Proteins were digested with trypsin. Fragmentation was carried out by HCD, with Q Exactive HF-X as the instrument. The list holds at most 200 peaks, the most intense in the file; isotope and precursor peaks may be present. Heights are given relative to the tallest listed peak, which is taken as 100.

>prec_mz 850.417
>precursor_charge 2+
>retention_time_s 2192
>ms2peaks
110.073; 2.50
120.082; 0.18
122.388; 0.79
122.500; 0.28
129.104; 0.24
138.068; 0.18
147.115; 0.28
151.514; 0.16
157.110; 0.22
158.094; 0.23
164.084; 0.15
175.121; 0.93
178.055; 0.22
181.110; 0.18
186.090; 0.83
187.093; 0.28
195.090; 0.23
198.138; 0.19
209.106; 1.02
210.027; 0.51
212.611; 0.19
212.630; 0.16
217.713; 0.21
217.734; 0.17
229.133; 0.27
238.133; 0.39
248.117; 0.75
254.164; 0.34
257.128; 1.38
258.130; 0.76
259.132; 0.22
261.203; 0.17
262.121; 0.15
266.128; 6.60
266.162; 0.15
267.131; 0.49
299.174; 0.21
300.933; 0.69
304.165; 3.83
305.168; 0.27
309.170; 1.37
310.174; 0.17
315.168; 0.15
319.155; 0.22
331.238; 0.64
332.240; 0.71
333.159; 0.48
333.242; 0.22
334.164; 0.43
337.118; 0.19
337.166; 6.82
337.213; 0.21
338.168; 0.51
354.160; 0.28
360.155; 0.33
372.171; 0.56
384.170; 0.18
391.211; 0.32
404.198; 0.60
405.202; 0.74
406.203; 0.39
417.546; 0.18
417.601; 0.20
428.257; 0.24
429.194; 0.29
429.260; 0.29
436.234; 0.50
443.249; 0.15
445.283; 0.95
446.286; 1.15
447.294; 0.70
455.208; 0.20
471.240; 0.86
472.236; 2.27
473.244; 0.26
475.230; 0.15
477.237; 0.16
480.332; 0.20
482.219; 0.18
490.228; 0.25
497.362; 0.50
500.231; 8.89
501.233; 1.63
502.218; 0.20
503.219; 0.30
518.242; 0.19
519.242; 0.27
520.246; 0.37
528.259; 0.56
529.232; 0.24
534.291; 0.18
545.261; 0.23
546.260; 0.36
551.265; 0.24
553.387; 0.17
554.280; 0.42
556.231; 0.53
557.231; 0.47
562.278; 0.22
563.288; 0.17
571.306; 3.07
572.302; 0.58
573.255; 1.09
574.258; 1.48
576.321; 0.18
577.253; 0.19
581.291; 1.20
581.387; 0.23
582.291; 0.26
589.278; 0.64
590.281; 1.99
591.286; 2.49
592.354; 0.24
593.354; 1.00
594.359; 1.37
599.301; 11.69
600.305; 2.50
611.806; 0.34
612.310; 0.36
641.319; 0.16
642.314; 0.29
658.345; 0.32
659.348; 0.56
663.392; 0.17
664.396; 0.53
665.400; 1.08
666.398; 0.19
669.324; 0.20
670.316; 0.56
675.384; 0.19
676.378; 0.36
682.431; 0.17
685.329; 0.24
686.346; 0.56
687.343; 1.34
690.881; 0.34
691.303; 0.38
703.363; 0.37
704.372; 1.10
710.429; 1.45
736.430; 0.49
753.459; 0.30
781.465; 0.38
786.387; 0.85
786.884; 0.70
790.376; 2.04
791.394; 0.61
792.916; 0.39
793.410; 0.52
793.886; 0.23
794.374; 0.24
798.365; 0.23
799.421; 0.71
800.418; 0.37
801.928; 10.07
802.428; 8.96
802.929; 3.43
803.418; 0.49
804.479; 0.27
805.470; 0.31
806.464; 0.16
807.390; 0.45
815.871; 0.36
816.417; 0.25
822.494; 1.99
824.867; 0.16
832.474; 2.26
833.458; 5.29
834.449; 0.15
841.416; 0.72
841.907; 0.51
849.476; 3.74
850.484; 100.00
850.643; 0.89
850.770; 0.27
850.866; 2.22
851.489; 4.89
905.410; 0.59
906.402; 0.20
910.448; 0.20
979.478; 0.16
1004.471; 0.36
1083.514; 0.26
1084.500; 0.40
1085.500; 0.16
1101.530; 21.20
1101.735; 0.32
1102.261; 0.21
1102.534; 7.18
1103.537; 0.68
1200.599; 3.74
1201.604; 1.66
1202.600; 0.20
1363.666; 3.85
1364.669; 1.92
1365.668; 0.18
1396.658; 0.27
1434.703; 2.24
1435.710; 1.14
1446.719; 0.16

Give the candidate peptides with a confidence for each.
AGHAYVPVDVNSADER, probability 99%

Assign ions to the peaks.
110.073 imm. H, 157.110 y1-H2O, 158.094 y1-NH3, 175.121 y1, 181.110 HA-CO internal, 195.090 GH internal, 209.106 HA internal, 238.133 a3, 248.117 b3-H2O, 266.128 b3, 267.131 b3 13C, 304.165 y2, 305.168 y2 13C, 309.170 a4, 310.174 a4 13C, 319.155 b4-H2O, 337.166 b4, 338.168 b4 13C, 372.171 HAY internal, 429.194 GHAY internal, 471.240 HAYV internal, 472.236 a5, 473.244 a5 13C, 482.219 b5-H2O, 490.228 y4, 500.231 b5, 501.233 b5 13C, 551.265 y10++, 571.306 a6, 581.291 b6-H2O, 582.291 b6-H2O 13C, 599.301 b6, 600.305 b6 13C, 612.310 PVDVNS internal, 641.319 b13++, 691.303 y6, 786.387 y14++, 786.884 y14++ 13C, 790.376 y7, 841.416 precursor-H2O++, 841.907 precursor-NH3++, 905.410 y8, 910.448 b9, 1004.471 y9, 1083.514 y10-H2O, 1084.500 y10-NH3, 1085.500 y10-NH3 13C, 1101.530 y10, 1102.534 y10 13C, 1103.537 y10 13C2, 1200.599 y11, 1201.604 y11 13C, 1202.600 y11 13C2, 1363.666 y12, 1364.669 y12 13C, 1365.668 y12 13C2, 1396.658 b14, 1434.703 y13, 1435.710 y13 13C

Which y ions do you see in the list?
y1, y2, y4, y6, y7, y8, y9, y10, y11, y12, y13 and y14.